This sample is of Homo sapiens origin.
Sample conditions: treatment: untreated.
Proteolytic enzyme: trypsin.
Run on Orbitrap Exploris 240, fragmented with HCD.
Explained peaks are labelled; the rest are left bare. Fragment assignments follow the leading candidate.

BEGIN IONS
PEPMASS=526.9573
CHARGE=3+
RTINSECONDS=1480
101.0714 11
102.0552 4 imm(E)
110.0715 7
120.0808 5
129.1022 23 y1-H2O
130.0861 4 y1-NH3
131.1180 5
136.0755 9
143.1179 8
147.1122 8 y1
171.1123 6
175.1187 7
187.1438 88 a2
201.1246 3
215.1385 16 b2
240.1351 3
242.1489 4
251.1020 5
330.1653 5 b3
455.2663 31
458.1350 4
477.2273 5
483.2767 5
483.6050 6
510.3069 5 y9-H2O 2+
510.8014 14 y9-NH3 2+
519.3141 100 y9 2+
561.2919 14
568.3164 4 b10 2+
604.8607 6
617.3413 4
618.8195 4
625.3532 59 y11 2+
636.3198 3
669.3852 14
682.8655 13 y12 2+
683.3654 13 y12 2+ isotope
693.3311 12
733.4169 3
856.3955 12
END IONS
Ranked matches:
1. TLDPDPAIRRPAEK (prob. 90%)
PTMs: none
Elemental formula: C68H115N21O22
Calculated mass: 1577.8526 Da
Precursor mass error: -1.6 ppm
Intensity explained: 64%
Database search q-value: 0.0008
Species: Homo sapiens
Stretches of unproven order: T1-L2, P4-D5, P6-R10, P11-E13